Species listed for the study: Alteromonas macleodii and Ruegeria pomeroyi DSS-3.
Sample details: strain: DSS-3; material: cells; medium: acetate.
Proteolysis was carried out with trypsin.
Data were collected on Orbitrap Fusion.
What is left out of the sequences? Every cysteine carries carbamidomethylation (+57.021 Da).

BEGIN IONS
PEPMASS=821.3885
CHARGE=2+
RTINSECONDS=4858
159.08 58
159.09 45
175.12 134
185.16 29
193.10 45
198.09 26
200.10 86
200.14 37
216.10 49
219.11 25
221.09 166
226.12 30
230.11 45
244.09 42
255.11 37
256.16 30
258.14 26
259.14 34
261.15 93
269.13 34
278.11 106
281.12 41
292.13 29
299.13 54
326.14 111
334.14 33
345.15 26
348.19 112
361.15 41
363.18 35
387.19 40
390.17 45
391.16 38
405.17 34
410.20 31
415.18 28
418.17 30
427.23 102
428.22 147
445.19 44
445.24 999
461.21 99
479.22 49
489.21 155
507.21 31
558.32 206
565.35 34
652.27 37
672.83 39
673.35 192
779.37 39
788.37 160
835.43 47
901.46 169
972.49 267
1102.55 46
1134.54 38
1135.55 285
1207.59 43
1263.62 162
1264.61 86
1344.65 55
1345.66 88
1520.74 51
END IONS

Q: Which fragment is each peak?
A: 261.15: y2 | 348.19: y3 | 445.24: y4 | 558.32: y5 | 673.35: y6 | 788.37: y7 | 901.46: y8 | 972.49: y9 | 1135.55: y10 | 1263.62: y12 | 221.09: b2 | 278.11: b3 | 507.21: b6 | 427.23: y4-18 | 428.22: y4-17 | 361.15: b4-18 | 418.17: b5-18 | 489.21: b6-18 | 652.27: b7-18 | 193.10: a2 | 479.22: a6 | 159.08: int. GT | 198.09: int. GGT-18 | 216.10: int. GGT | 230.11: int. TGA | 281.12: int. PSN-18 | 292.13: int. GAY | 299.13: int. PSN

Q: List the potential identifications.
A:
  YGGTGAYALDDLPSNK: 0.99

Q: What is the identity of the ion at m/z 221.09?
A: At m/z 221.09 the ion is b2, which denotes the first 2 residues (YG), charge 1+.

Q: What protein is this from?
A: ABC transporter, permease protein (SPO1496, Q5LTB8, Ruegeria pomeroyi), residues 239 to 254.

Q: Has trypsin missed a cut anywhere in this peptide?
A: Zero.